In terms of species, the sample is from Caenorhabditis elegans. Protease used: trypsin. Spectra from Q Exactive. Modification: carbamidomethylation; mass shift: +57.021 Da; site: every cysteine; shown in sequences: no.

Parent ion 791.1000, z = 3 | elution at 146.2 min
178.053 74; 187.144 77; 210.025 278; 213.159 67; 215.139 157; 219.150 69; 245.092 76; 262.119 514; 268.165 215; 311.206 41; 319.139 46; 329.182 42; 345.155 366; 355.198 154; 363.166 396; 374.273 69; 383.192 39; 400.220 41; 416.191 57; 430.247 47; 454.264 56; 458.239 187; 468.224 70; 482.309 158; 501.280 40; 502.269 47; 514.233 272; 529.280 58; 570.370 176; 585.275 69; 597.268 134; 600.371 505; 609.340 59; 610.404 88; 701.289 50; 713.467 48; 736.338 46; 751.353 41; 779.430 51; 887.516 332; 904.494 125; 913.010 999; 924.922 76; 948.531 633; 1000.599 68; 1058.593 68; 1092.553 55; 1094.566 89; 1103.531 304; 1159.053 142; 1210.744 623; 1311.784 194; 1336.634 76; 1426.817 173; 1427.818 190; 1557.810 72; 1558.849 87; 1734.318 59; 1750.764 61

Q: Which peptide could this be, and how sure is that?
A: FNTIAPGLMDTPLLSSLPEKVK [very high]

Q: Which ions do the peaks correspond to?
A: int(TI-CO) 187.144, int(TI) 215.139, b2-NH3 245.092, b2 262.119, int(PGL) 268.165, int(NTI) 329.182, b3-H2O 345.155, int(PEK) 355.198, b3 363.166, y3 374.273, int(NTIA) 400.220, int(PEKV) 454.264, b4-H2O 458.239, int(PGLMD) 514.233, b5-H2O 529.280, y5 600.371, y14²⁺ 779.430, y8 887.516, y17-NH3²⁺ 904.494, y17²⁺ 913.010, y18²⁺ 948.531, y9 1000.599, y11 1210.744, y12 1311.784, y13 1426.817, y13 M+1 1427.818

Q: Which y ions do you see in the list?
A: y3, y5, y8, y9, y11, y12, y13, y14, y17 and y18.